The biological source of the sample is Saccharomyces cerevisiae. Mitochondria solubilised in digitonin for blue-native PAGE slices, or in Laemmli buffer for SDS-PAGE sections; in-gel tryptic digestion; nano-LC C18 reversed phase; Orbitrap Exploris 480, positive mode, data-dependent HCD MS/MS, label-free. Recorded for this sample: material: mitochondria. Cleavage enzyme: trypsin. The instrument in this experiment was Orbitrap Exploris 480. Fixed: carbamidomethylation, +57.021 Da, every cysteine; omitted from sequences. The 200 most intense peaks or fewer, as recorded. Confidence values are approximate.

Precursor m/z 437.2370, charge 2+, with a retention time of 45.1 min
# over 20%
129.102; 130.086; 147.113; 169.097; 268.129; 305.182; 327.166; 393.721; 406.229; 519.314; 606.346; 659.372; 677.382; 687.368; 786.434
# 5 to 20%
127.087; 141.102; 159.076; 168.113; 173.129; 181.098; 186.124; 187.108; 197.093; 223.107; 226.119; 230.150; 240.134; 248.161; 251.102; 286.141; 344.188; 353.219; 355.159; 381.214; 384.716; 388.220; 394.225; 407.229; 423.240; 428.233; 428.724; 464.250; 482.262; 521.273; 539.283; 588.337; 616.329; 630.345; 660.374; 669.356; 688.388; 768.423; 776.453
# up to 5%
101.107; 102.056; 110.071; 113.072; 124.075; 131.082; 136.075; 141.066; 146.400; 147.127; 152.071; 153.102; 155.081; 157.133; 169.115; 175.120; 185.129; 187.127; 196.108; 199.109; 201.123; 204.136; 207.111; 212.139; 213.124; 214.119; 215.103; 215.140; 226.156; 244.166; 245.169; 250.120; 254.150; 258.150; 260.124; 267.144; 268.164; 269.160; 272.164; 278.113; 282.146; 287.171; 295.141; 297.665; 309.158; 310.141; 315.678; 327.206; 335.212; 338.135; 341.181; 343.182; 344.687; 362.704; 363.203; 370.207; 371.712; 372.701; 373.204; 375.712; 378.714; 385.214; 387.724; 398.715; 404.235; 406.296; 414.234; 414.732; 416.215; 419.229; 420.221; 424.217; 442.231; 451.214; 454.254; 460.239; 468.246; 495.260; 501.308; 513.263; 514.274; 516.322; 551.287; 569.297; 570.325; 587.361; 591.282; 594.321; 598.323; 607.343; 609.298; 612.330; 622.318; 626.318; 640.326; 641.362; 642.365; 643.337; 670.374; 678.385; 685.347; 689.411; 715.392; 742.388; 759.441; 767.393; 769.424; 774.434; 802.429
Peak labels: y6 at 606.35, y4 at 406.23, y1-H2O at 129.10, y1 at 147.11, y7 at 677.38, y3 at 305.18, y1-NH3 at 130.09, b3 at 268.13, y5 at 519.31, a4 at 327.17, a2 at 169.10, y7-H2O at 659.37, y2 at 248.16, b4 at 355.16, b3-NH3 at 251.10, precursor-NH3++ at 428.72, y7-H2O isotope at 660.37, y6-H2O at 588.34, y4-H2O at 388.22, a3 at 240.13, b2 at 197.09, y2-H2O at 230.15, internal-SL-CO at 173.13, precursor-H2O++ at 428.23, internal-AS at 159.08, y8 at 776.45, y4 isotope at 407.23, y5-H2O at 501.31, internal-TGT at 260.12, a7 at 598.32, y7 isotope at 678.39, y3-H2O at 287.17, b5 at 468.25, internal-AS-CO at 131.08, internal-SL at 201.12, K immonium at 101.11, b5-NH3 at 451.21, internal-LT at 215.14, b3-H2O at 250.12, b6-H2O at 551.29, b7 at 626.32, b4-NH3 at 338.14, b6 at 569.30, internal-AS-H2O at 141.07
Peptide: N[Ammonia-loss]VASLTGTK [90%]
Modified residues: ammonia loss on N1; Formula: C37H64N10O14; Precursor mass error: -1.0 ppm; Matched intensity: 49%; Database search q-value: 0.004; Taxon: Saccharomyces cerevisiae